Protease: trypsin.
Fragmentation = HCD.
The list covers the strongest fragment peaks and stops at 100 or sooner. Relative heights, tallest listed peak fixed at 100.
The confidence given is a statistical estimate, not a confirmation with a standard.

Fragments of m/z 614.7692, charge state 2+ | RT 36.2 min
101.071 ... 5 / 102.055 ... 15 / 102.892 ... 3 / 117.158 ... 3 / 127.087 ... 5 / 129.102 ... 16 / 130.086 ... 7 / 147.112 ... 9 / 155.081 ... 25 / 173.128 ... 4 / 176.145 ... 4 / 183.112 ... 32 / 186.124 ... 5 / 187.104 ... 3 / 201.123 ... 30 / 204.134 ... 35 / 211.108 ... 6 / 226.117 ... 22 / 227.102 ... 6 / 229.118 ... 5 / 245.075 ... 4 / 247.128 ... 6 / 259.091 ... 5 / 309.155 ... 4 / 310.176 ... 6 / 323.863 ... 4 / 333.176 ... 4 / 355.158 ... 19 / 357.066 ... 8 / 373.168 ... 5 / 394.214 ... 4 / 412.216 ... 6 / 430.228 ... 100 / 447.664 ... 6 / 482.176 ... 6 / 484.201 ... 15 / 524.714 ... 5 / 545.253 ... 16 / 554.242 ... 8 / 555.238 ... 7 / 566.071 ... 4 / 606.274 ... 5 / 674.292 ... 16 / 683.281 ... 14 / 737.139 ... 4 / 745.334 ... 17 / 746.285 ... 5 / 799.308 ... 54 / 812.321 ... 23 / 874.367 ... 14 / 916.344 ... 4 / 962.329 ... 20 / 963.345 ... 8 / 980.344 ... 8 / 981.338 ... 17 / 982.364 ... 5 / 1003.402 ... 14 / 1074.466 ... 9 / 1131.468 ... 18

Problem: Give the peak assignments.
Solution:
- y1 +K, 147.11
- y2 +G, 204.13
- y3 +E, 333.18
- y4 +P, 430.23
- y5 +D, 545.25
- y6 +Q[+0.9840], 674.29
- y7 +A, 745.33
- y7^2, 373.17
- y8 +E, 874.37
- y9 +E, 1003.40
- y10 +A, 1074.47
- y11 +G, 1131.47
- b2 +PG, 155.08
- b3 +A, 226.12
- b4 +E, 355.16
- b5 +E, 484.20
- b6 +A, 555.24
- b8 +Q[+0.9840]D, 799.31
- y1-H2O, 129.10
- y1-NH3, 130.09
- y2-H2O, 186.12
- y2-NH3, 187.10
- y4-H2O, 412.22
- a2, 127.09
- internal PE, 227.10
- internal Q[+0.9840]D, 245.08
- internal EE, 259.09
- E immonium, 102.06

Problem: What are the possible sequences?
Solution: PGAEEAQ[+0.9840]DPEGK (very high)

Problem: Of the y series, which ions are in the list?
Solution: y1, y2, y3, y4, y5, y6, y7, y8, y9, y10 and y11.